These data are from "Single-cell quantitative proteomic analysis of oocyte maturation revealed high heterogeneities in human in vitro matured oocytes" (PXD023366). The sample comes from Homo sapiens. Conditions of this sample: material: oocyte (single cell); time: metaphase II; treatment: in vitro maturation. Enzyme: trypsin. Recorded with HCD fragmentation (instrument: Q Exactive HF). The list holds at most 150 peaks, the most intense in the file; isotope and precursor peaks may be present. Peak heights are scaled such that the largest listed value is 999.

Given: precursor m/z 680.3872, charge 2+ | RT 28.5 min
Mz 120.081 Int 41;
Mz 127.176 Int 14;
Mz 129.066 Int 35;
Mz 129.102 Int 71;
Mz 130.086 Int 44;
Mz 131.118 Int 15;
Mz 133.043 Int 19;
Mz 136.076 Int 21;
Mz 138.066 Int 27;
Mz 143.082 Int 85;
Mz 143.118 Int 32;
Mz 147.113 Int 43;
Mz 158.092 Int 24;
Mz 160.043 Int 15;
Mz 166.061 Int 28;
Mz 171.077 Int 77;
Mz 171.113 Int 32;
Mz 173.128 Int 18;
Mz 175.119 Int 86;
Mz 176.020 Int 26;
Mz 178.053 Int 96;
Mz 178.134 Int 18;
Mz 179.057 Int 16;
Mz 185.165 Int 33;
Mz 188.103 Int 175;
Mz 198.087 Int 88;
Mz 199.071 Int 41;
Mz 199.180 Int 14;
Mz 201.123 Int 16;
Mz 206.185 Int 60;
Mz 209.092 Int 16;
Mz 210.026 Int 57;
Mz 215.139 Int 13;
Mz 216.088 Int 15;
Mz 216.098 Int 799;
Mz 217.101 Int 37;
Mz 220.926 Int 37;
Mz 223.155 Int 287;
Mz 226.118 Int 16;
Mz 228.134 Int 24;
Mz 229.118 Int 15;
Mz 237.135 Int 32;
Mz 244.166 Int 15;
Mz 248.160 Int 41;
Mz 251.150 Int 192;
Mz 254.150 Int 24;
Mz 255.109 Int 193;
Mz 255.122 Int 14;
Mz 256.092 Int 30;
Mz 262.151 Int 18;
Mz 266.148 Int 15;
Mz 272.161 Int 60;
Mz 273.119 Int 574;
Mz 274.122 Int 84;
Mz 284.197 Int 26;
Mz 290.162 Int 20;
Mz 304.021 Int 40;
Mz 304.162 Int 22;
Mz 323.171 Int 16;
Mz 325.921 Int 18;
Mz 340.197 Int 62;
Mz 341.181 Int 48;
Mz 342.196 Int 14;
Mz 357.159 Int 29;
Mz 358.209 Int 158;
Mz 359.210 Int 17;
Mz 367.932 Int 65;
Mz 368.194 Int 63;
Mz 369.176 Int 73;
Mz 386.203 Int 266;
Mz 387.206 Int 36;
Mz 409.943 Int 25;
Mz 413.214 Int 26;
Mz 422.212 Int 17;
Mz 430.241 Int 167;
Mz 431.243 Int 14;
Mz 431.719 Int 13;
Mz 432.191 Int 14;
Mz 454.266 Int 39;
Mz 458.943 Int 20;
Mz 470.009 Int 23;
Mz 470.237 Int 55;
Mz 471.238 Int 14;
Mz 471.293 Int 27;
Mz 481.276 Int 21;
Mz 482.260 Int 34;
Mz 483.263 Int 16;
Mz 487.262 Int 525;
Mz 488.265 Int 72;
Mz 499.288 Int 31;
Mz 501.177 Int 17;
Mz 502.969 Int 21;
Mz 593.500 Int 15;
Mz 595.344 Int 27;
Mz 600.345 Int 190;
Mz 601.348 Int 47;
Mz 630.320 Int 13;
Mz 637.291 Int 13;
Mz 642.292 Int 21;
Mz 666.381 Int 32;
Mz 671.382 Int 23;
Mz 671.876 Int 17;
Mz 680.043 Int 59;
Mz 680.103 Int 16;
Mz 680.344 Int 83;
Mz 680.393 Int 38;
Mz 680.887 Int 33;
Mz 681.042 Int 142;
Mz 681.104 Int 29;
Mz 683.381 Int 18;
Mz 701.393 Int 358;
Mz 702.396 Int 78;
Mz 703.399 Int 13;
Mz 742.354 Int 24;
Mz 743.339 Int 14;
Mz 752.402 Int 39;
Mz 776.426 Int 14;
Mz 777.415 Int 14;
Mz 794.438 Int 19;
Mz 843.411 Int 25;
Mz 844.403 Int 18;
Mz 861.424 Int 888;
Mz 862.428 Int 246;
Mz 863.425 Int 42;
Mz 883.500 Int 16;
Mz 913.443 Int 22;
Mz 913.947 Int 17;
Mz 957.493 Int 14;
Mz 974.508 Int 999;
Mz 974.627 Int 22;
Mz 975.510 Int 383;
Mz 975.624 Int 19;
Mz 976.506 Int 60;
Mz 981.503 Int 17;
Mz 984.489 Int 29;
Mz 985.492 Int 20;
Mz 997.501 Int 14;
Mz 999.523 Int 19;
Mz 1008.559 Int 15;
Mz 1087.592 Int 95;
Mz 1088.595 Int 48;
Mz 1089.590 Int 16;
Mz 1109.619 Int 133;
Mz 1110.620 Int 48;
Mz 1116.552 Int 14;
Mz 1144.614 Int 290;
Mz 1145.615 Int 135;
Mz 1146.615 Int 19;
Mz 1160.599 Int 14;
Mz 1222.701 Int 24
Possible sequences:
#1 HITTLQASFLTK - 90%
Mods: none
Chemical formula: C62H102N16O18
Backbone bonds with an ion: 9 of 11
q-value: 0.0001
Observed mass: 1358.760 Da
Peak annotations:
F immonium 120.081
y1-18 129.102
y1-17 130.086
y1 147.113
a2 223.155
y2 248.160
b2 251.150
y8^2 454.266
y5 595.344
y6 666.381
precursor-18^2 671.382
y7-18 776.426
y7-17 777.415
y7 794.438
b9 999.523
y10 1109.619
y10 13C 1110.620
y11 1222.701
Probable second peptide in the scan: NTGIIC(+57.02)TIGPASR (2+), giving y1 175.119, b2 216.098, y2 262.151, b3 273.119, b4 386.203, y4 430.241, y5 487.262, b5 499.288, y6 600.345, y7 701.393, y8 861.424, y9 974.508, y10 1087.592, y11 1144.614